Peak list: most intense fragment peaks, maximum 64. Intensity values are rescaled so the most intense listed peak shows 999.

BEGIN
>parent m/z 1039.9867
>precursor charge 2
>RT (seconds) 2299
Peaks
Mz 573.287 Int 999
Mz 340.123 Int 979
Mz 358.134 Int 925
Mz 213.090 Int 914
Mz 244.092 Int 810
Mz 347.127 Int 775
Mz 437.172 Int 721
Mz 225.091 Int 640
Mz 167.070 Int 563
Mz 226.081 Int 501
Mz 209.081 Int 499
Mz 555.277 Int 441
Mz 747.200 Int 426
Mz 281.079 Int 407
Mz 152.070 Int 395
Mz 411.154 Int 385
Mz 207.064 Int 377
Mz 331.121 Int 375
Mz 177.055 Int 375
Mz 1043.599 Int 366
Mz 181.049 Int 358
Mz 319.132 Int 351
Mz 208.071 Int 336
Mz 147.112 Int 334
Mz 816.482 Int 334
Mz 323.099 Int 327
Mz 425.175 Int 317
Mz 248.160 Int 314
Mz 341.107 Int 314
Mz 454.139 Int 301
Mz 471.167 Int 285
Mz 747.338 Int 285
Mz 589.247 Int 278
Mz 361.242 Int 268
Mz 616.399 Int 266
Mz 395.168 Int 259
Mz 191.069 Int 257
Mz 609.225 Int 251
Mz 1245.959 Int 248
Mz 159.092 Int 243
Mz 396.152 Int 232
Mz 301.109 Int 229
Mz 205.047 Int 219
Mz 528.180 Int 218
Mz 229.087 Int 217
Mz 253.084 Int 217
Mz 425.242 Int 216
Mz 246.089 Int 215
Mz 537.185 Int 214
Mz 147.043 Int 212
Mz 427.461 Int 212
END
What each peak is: 147.112: y1, 248.160: y2, 361.242: y3, 616.399: y6, 816.482: y8, 1043.599: y10, 244.092: b2, 358.134: b3, 226.081: b2-18, 340.123: b3-18, 341.107: b3-17, 471.167: b4-18
Top candidate: ENNMMSDDVNLAELAALTK (good, 90%)
PTMs: none
Chemical formula: C85H143N23O33S2
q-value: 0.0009
Protein match: Vesicular-fusion protein SEC18 (SEC18, P18759)
Protein positions: 437-455
Species: Saccharomyces cerevisiae
Measured neutral mass: 2077.959 Da

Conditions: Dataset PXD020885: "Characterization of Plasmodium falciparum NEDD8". Species of origin: Saccharomyces cerevisiae. The sample: strain: BY4741; material: anti-HA immunoprecipitate of cell lysate; genotype: rub1 deletion expressing HA-tagged P. falciparum NEDD8; treatment: anti-HA immunoprecipitation; medium: YPD; extract: in-gel tryptic digest. Digestion enzyme: trypsin. Fragmentation by HCD; spectra measured on Q Exactive HF.